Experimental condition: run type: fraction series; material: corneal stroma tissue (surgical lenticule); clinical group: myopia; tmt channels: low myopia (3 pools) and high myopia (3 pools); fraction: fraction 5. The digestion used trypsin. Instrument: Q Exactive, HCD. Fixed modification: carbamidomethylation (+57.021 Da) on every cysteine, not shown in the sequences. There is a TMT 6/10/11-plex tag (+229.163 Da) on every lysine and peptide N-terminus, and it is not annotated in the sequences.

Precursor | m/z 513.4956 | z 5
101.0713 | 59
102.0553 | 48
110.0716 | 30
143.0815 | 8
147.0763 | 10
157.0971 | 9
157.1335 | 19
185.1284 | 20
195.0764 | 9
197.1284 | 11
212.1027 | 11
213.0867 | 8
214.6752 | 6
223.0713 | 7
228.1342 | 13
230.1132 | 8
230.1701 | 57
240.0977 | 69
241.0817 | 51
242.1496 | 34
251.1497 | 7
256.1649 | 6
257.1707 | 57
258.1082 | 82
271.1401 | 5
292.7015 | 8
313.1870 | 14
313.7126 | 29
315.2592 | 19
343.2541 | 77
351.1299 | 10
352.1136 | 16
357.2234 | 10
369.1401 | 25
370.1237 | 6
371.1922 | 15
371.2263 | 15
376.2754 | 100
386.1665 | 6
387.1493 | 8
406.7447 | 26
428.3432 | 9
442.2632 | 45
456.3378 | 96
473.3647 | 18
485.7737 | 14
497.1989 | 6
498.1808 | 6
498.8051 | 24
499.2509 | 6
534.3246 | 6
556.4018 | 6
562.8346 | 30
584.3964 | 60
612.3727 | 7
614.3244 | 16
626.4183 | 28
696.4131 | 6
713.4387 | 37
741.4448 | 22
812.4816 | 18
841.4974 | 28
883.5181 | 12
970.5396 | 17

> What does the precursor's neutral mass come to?
The expression (m/z − 1.00728) × 5 evaluates to 2562.442 Da.

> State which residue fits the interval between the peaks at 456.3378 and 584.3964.
Gap of 128.0586 observed, consistent with residue mass 128.0586 for glutamine (Q).

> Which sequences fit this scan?
LIQEQEQELVGALAADLHK
Estimated probability: 0.99

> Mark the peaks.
{"376.2754": "y1+", "257.1707": "y2++", "626.4183": "y3+", "313.7126": "y3++", "741.4448": "y4+", "371.2263": "y4++", "812.4816": "y5+", "406.7447": "y5++", "883.5181": "y6+", "442.2632": "y6++", "498.8051": "y7++", "534.3246": "y8++", "562.8346": "y9++", "612.3727": "y10++", "343.2541": "b1+", "456.3378": "b2+", "584.3964": "b3+", "713.4387": "b4+", "841.4974": "b5+", "970.5396": "b6+", "696.4131": "b4-NH3+", "315.2592": "a1+", "428.3432": "a2+", "556.4018": "a3+", "143.0815": "internal AA", "157.0971": "internal VG", "157.1335": "internal AL-CO", "185.1284": "internal AL", "228.1342": "internal VGA", "230.1132": "internal QE-CO", "240.0977": "internal QE-H2O", "242.1496": "internal IQ", "251.1497": "internal LH", "256.1649": "internal ALA", "258.1082": "internal QE", "313.1870": "internal GALA", "369.1401": "internal EQE-H2O", "371.1922": "internal IQE", "386.1665": "internal QEQ", "387.1493": "internal EQE", "499.2509": "internal IQEQ", "101.0713": "Q immonium", "102.0553": "E immonium", "110.0716": "H immonium", "230.1701": "whole tag"}

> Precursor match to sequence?
Expected m/z 513.4957; deviation -0.3 ppm.